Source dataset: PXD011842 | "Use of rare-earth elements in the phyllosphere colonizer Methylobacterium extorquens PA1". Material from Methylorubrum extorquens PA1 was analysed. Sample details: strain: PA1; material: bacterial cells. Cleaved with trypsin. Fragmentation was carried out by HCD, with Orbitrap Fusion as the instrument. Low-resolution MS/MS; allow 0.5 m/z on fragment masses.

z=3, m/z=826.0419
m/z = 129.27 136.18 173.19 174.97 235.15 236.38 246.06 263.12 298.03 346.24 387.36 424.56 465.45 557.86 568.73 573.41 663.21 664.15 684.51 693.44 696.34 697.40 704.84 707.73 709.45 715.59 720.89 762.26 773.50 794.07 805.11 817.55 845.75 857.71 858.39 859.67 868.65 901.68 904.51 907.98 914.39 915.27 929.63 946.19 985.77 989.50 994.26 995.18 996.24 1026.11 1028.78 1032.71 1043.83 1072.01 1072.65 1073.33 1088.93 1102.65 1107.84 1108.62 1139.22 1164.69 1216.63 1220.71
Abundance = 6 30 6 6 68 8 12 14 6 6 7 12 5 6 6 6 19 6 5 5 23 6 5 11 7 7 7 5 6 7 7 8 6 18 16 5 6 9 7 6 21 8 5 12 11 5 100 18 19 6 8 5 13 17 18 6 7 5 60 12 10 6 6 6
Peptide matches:
#1 YVAGVC[+57.0215]IC[+57.0215]NDLSEREFQMER 90%
Modifications: carbamidomethylation on C6 and carbamidomethylation on C8; Elemental formula: C103H162N30O35S3; Precursor error: +2.3 ppm; Matched intensity: 49%; Bond coverage: 7 of 19; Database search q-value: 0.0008; Precursor neutral mass: 2475.104 Da; Order taken from the database: Y1-V2, C8-E19
Fragment assignments: y15^2 at 994.26 | a2 at 235.15 | y18^2 at 1107.84 | imm Y at 136.18 | y16^3 at 696.34 | y14^2 at 914.39 | y10^2 or y15^3 at 663.21 | y13^2 at 857.71 | y17^2 at 1072.01 | b2 at 263.12 | y16^2 at 1043.83 | y1 at 174.97